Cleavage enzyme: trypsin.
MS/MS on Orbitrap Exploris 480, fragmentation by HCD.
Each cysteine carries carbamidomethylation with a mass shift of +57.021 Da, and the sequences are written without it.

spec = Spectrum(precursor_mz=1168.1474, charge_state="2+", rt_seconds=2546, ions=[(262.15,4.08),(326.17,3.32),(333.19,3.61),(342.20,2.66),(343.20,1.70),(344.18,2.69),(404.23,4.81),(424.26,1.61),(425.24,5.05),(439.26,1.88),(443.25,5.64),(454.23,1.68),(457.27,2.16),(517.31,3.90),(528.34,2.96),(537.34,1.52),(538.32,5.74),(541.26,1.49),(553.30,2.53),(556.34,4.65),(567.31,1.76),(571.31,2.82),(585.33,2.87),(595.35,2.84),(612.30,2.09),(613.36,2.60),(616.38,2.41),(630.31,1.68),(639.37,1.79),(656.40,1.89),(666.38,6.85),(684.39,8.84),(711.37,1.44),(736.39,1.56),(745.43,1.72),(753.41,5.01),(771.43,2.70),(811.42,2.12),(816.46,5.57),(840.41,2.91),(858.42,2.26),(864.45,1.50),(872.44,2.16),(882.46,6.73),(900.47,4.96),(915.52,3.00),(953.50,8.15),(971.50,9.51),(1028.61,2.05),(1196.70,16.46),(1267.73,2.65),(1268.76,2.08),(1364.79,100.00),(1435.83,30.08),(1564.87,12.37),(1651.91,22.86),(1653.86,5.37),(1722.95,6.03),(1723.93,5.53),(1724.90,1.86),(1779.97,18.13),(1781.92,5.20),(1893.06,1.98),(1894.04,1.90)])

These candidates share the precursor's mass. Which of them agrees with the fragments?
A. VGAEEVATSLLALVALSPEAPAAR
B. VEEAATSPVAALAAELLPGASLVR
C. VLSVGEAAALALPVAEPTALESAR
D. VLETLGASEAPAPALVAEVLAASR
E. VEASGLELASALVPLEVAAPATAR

The answer is VLETLGASEAPAPALVAEVLAASR, option D.

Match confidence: 99%
Fragment matches:
m/z 262.15: y_2 +SR
m/z 333.19: y_3 +A
m/z 404.23: y_4 +A
m/z 517.31: y_5 +L
m/z 616.38: y_6 +V
m/z 745.43: y_7 +E
m/z 816.46: y_8 +A
m/z 915.52: y_9 +V
m/z 1028.61: y_10 +L
m/z 1196.70: y_12 +PA
m/z 1267.73: y_13 +A
m/z 1364.79: y_14 +P
m/z 1435.83: y_15 +A
m/z 1564.87: y_16 +E
m/z 1651.91: y_17 +S
m/z 1722.95: y_18 +A
m/z 1779.97: y_19 +G
m/z 1893.06: y_20 +L
m/z 342.20: b_3 +VLE
m/z 443.25: b_4 +T
m/z 556.34: b_5 +L
m/z 613.36: b_6 +G
m/z 684.39: b_7 +A
m/z 771.43: b_8 +S
m/z 900.47: b_9 +E
m/z 971.50: b_10 +A
m/z 425.24: b_4-H2O
m/z 538.32: b_5-H2O
m/z 595.35: b_6-H2O
m/z 666.38: b_7-H2O
m/z 753.41: b_8-H2O
m/z 882.46: b_9-H2O
m/z 953.50: b_10-H2O
m/z 528.34: a_5
m/z 326.17: internal-LET-H2O
m/z 343.20: internal-TLGA
m/z 344.18: internal-LET
m/z 457.27: internal-LETL